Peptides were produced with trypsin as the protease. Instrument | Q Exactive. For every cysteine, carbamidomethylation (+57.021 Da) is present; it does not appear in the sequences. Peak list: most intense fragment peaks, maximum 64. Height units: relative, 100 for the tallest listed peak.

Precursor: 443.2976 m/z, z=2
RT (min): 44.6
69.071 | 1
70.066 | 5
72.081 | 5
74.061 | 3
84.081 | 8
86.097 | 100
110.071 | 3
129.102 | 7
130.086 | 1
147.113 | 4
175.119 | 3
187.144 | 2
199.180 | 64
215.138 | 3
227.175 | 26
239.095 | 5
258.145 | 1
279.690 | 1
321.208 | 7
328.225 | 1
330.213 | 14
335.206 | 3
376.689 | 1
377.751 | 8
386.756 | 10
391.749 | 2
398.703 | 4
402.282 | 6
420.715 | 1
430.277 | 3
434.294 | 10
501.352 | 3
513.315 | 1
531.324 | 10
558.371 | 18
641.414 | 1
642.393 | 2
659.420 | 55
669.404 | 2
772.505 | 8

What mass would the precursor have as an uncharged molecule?
The calculation (m/z − 1.00728) × 2 returns 884.581 Da.

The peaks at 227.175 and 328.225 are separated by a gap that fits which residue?
The two peaks differ by 101.050; this matches threonine (T), residue mass 101.048.

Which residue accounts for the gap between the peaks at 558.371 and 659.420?
The match is threonine (T): gap 101.049, residue mass 101.048.

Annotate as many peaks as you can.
{"72.081": "V immonium", "74.061": "T immonium", "84.081": "K-NH3 immonium", "86.097": "L/I immonium", "129.102": "y1-H2O", "130.086": "y1-NH3", "147.113": "y1", "187.144": "internal LT-CO", "199.180": "a2", "215.138": "internal LT", "227.175": "b2", "258.145": "internal TGV", "279.690": "y5^2", "321.208": "y6-H2O^2", "328.225": "b3", "330.213": "y6^2", "377.751": "y7-H2O^2", "386.756": "y7^2", "402.282": "y3", "434.294": "precursor-H2O^2", "501.352": "y4", "558.371": "y5", "641.414": "y6-H2O", "642.393": "y6-NH3", "659.420": "y6", "772.505": "y7"}

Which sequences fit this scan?
- ILTGVVRK (secure, 99%)

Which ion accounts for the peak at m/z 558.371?
m/z 558.371 = y5; the last 5 residues (GVVRK), charge 1+.

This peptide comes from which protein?
Small ribosomal subunit protein uS17 (RpS11, Q0E9B6), residues 69 to 76; it is shared, with other genes numbering 1.

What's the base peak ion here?
At m/z 86.097 the ion is L/I immonium, which denotes the immonium ion of leucine or isoleucine.

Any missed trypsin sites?
Missed cleavage count: 1; located after R7.